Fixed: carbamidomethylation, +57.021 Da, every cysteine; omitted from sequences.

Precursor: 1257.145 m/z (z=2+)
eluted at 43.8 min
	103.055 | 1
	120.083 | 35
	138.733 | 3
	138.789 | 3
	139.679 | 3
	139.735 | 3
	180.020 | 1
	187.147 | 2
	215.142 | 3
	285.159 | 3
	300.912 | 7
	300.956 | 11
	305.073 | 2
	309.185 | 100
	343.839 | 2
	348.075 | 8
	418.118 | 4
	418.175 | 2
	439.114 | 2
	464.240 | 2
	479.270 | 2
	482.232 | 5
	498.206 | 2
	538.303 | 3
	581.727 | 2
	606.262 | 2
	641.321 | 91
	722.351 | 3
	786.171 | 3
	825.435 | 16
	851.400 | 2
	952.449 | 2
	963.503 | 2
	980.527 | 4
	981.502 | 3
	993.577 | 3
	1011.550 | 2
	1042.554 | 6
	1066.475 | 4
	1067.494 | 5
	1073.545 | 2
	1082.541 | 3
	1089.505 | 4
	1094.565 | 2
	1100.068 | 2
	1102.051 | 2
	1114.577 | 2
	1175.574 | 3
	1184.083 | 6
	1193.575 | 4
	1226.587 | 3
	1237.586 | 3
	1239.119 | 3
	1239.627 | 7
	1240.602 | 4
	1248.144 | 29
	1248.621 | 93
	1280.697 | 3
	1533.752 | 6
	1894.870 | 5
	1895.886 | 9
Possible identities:
* QGEDRAPILPIYAHTENEQGFK (0.90)
PTMs: none
Elemental formula: C111H169N31O36
Observed mass: 2512.275 Da
Order not fixed by the main ion series: Q1-E3, R5-L9, P10-A13, N17-E18, Q19-F21
Assignments:
479.270  y4
722.351  y6
851.400  y7
952.449  y8
1089.505  y9
1533.752  y13
1042.554  y18^2
1100.068  y19^2
980.527  b9
1184.083  b21^2
963.503  b9-NH3
1102.051  b20-NH3^2
1175.574  b21-NH3^2
1248.144  parent-H2O^2
1248.621  parent-NH3^2
120.083  Imm-F

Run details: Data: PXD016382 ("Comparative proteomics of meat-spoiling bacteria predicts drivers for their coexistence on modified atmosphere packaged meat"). The sample: material: bacterial cells; medium: meat simulation medium; time: exponential growth phase. Digestion of the proteins employed trypsin. Instrument and fragmentation method: Q Exactive HF-X, HCD.